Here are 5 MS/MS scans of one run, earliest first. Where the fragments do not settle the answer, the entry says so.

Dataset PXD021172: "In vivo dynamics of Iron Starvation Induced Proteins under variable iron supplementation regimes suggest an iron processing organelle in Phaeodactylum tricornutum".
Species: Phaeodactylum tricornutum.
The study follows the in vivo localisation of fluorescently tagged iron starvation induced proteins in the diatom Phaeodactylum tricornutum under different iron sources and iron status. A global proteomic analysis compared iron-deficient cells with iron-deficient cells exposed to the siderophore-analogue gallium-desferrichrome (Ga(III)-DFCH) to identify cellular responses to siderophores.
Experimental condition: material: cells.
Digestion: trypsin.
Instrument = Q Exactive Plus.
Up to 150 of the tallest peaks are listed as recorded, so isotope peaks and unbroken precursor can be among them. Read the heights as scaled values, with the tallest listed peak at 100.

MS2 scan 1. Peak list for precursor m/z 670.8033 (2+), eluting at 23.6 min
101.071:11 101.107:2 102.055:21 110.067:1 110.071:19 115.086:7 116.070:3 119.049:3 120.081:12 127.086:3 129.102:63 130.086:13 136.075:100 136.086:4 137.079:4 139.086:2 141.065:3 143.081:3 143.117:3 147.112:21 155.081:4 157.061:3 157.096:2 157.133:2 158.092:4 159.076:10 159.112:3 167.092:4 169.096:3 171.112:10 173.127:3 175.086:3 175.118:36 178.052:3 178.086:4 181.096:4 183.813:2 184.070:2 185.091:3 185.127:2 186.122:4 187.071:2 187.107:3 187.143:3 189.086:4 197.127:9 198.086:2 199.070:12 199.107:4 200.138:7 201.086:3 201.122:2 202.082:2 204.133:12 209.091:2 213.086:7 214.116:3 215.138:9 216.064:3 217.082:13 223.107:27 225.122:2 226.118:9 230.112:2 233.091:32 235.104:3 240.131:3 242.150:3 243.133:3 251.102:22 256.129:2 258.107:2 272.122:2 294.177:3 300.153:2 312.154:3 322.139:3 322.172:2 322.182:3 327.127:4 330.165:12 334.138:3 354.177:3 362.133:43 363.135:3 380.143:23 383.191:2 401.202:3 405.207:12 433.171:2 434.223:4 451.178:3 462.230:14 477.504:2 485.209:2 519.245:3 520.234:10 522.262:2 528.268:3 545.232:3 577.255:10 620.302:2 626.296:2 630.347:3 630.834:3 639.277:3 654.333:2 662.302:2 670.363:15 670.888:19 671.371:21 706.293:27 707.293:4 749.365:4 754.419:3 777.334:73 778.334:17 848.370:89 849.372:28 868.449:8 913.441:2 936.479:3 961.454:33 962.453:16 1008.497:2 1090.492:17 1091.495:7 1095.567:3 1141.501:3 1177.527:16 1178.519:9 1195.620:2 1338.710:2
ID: YSELAAED[Carbamidomethyl]TER, 25% or YSELAAE[Carbamidomethyl]DTER, 25% or YSELAAEDTE[Carbamidomethyl]R, 25%
Positional isomers that this scan does not fully resolve.
Explained peaks, taking the likeliest candidate: 175.12 -> y1 | 405.21 -> y3 | 577.26 -> y4 | 706.29 -> y5 | 777.33 -> y6 | 848.37 -> y7 | 961.45 -> y8 | 1090.49 -> y9 | 1177.53 -> y10 | 251.10 -> b2 | 380.14 -> b3 | 158.09 -> y1-NH3 | 233.09 -> b2-H2O | 362.13 -> b3-H2O | 223.11 -> a2 | 115.09 -> internal AA-CO | 143.08 -> internal AA | 157.13 -> internal LA-CO | 185.13 -> internal LA | 189.09 -> internal SE-CO | 199.07 -> internal SE-H2O | 201.09 -> internal AE | 215.14 -> internal EL-CO | 217.08 -> internal SE | 225.12 -> internal EL-H2O | 243.13 -> internal EL | 272.12 -> internal AAE | 312.15 -> internal SEL-H2O | 330.17 -> internal SEL | 401.20 -> internal SELA | 102.06 -> imm. E | 136.08 -> imm. Y | 137.08 -> imm. Y+i | 363.14 -> b3-H2O+i | 707.29 -> y5+i | 778.33 -> y6+i | 849.37 -> y7+i | 962.45 -> y8+i | 1091.50 -> y9+i

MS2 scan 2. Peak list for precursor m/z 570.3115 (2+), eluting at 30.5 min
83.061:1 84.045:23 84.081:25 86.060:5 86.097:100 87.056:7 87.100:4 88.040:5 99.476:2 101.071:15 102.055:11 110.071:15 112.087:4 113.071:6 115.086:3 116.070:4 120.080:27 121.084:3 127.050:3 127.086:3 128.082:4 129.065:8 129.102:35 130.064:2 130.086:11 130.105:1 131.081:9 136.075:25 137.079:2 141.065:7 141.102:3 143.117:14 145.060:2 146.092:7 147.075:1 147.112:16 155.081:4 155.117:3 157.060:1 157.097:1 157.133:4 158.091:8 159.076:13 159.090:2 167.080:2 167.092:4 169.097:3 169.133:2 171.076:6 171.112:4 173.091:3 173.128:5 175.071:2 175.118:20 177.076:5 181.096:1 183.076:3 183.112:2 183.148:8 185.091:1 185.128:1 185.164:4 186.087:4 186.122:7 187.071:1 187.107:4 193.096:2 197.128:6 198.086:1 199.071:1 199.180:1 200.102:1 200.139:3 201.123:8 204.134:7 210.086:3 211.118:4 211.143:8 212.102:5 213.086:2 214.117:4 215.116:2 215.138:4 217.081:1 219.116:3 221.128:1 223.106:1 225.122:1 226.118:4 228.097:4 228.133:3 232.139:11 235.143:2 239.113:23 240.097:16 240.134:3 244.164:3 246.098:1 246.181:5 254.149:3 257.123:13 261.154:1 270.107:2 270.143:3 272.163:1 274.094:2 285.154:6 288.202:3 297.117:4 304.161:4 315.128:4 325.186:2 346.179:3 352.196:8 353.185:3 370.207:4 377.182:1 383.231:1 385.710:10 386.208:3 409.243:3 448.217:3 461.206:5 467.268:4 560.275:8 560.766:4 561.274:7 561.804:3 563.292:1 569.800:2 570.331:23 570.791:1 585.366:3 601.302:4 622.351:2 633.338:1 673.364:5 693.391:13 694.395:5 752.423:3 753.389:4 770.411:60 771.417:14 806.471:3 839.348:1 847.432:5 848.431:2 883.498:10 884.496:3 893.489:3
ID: QQIPLVND[Carbamidomethyl]R, 75%
Explained peaks: 175.12 -> y1 | 461.21 -> y3 | 560.28 -> y4 | 673.36 -> y5 | 770.41 -> y6 | 385.71 -> y6^2 | 883.50 -> y7 | 257.12 -> b2 | 370.21 -> b3 | 158.09 -> y1-NH3 | 753.39 -> y6-NH3 | 239.11 -> b2-H2O | 240.10 -> b2-NH3 | 352.20 -> b3-H2O | 353.19 -> b3-NH3 | 101.07 -> a1 | 561.80 -> prec-NH3^2 | 84.05 -> imm. Q-NH3 | 86.10 -> imm. L/I | 87.06 -> imm. N | 112.09 -> imm. R-NH3 | 87.10 -> imm. L/I+i | 386.21 -> y6^2+i | 771.42 -> y6+i | 884.50 -> y7+i

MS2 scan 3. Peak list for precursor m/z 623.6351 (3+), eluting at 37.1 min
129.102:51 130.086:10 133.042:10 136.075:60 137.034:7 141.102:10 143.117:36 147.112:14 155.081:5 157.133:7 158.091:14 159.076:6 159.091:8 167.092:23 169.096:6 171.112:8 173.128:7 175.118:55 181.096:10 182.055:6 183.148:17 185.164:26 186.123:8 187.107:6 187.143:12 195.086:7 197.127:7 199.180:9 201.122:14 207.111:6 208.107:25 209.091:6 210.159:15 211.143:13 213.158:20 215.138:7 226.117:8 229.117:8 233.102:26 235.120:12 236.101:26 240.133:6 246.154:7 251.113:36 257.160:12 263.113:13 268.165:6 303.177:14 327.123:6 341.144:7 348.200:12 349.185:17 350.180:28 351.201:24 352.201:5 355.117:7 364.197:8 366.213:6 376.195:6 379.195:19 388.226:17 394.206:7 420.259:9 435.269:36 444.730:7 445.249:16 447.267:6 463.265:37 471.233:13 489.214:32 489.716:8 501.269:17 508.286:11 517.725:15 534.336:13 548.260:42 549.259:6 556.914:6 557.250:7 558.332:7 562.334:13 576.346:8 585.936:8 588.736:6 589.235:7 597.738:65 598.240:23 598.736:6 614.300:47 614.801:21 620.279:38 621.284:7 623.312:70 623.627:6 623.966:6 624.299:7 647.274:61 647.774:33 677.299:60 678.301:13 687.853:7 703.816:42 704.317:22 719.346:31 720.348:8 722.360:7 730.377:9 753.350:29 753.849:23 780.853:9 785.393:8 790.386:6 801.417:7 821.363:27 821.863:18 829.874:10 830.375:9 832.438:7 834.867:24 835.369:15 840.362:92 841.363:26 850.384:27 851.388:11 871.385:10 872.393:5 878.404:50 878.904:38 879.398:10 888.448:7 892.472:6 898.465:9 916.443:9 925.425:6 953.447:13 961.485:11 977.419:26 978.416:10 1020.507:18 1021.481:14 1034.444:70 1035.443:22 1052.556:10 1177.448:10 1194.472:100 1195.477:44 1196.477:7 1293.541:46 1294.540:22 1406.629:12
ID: IPH[Oxidation]VIVC[Carbamidomethyl]GHYEC[Carbamidomethyl]GGVR, 90%
Calculated mass: 1867.8822 Da | Protein's organism: Phaeodactylum tricornutum | Order not fixed by the main ion series: G13-V15
Explained peaks: 175.12 -> y1 | 388.23 -> y4 | 548.26 -> y5 | 677.30 -> y6 | 840.36 -> y7 | 977.42 -> y8 | 489.21 -> y8^2 | 1034.44 -> y9 | 517.73 -> y9^2 | 1194.47 -> y10 | 597.74 -> y10^2 | 1293.54 -> y11 | 647.27 -> y11^2 | 1406.63 -> y12 | 703.82 -> y12^2 | 753.35 -> y13^2 | 829.87 -> y14^2 | 878.40 -> y15^2 | 585.94 -> y15^3 | 211.14 -> b2 | 364.20 -> b3 | 463.27 -> b4 | 576.35 -> b5 | 892.47 -> b8 | 158.09 -> y1-NH3 | 257.16 -> y2-NH3 | 1177.45 -> y10-NH3 | 588.74 -> y10-H2O^2 | 821.36 -> y14-NH3^2 | 445.25 -> b4-H2O | 558.33 -> b5-H2O | 183.15 -> a2 | 435.27 -> a4 | 623.63 -> prec^3 | 167.09 -> internal GH-CO | 185.16 -> internal VI-CO | 195.09 -> internal GH | 213.16 -> internal VI | 251.11 -> internal PH[Oxidation] | 350.18 -> internal PH[Oxidation]V | 355.12 -> internal C[Carbamidomethyl]GH | 366.21 -> internal H[Oxidation]VI | 562.33 -> internal PH[Oxidation]VIV | 722.36 -> internal PH[Oxidation]VIVC[Carbamidomethyl] | 133.04 -> imm. C(cam) | 136.08 -> imm. Y | 489.72 -> y8^2+i | 549.26 -> y5+i | 589.24 -> y10-H2O^2+i | 598.24 -> y10^2+i | 623.97 -> prec^3+i | 624.30 -> prec^3+2i | 647.77 -> y11^2+i | 678.30 -> y6+i | 704.32 -> y12^2+i | 753.85 -> y13^2+i | 821.86 -> y14-NH3^2+i | 830.38 -> y14^2+i | 841.36 -> y7+i | 878.90 -> y15^2+i | 879.40 -> y15^2+2i | 978.42 -> y8+i | 1035.44 -> y9+i | 1195.48 -> y10+i | 1196.48 -> y10+2i | 1294.54 -> y11+i

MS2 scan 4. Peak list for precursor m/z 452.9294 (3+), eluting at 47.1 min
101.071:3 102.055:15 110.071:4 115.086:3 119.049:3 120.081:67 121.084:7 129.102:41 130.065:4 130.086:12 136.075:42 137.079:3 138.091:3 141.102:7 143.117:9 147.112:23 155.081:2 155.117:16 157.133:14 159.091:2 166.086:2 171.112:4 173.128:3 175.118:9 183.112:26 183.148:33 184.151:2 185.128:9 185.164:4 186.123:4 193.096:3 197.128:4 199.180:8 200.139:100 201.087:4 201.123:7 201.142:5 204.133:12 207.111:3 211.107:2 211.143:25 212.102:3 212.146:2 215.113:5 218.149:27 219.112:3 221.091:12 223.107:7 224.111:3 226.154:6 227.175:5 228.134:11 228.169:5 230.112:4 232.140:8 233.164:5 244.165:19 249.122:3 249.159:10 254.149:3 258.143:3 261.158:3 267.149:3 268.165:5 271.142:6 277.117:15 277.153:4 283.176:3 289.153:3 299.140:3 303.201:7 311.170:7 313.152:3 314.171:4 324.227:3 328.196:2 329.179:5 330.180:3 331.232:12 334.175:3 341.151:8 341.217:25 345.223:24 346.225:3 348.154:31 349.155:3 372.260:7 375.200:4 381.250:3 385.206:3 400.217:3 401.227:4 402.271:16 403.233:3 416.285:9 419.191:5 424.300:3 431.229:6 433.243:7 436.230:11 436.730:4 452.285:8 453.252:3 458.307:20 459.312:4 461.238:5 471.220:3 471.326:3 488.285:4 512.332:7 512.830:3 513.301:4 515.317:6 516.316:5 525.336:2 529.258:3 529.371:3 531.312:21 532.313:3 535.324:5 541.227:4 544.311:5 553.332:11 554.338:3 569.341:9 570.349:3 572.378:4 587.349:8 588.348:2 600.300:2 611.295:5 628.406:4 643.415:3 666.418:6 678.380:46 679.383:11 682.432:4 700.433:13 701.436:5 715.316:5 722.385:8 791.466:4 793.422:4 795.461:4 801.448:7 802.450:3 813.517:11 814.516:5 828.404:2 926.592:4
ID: KN[Deamidated]GVEADLILVGK, 65%
Explained peaks: 147.11 -> y1 | 204.13 -> y2 | 303.20 -> y3 | 416.29 -> y4 | 529.37 -> y5 | 400.22 -> b4 | 529.26 -> b5 | 600.30 -> b6 | 715.32 -> b7 | 828.40 -> b8 | 129.10 -> y1-H2O | 130.09 -> y1-NH3 | 186.12 -> y2-H2O | 102.06 -> imm. E

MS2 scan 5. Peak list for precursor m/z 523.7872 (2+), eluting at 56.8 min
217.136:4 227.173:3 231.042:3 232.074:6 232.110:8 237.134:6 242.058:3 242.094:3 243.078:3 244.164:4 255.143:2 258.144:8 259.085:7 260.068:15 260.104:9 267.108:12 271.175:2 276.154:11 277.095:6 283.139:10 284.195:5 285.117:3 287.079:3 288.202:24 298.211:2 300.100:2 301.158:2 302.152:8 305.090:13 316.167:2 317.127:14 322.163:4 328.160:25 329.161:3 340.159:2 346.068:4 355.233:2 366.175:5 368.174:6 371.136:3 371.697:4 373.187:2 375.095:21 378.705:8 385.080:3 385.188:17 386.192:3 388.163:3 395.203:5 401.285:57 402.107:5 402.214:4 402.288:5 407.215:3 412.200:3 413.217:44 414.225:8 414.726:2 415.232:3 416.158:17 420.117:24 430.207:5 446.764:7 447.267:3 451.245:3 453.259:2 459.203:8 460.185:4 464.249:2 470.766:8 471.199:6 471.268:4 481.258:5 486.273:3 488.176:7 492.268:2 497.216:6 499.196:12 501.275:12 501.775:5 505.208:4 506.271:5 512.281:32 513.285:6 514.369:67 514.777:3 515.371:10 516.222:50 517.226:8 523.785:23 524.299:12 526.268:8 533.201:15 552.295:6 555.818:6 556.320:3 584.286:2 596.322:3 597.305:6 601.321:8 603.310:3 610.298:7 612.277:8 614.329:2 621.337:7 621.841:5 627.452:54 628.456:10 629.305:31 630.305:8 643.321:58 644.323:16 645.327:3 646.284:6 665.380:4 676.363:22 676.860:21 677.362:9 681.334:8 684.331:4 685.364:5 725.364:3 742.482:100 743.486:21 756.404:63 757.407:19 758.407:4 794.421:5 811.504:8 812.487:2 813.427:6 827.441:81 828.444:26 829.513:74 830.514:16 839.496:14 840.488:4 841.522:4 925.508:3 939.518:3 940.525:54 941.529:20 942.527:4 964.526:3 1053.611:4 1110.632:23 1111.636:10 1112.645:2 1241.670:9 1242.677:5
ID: [Carbamidomethyl]-C[Carbamidomethyl]SDLLLLR, 90%
Calculated mass: 1045.5590 Da | Protein's organism: Phaeodactylum tricornutum | Order not fixed by the main ion series: L7-R8
Explained peaks: 288.20 -> y2 | 401.29 -> y3 | 514.37 -> y4 | 627.45 -> y5 | 742.48 -> y6 | 829.51 -> y7 | 305.09 -> b2 | 420.12 -> b3 | 533.20 -> b4 | 646.28 -> b5 | 271.18 -> y2-NH3 | 811.50 -> y7-H2O | 812.49 -> y7-NH3 | 287.08 -> b2-H2O | 402.11 -> b3-H2O | 277.10 -> a2 | 505.21 -> a4 | 514.78 -> prec-H2O^2 | 523.79 -> prec^2 | 402.29 -> y3+i | 515.37 -> y4+i | 628.46 -> y5+i | 743.49 -> y6+i | 830.51 -> y7+i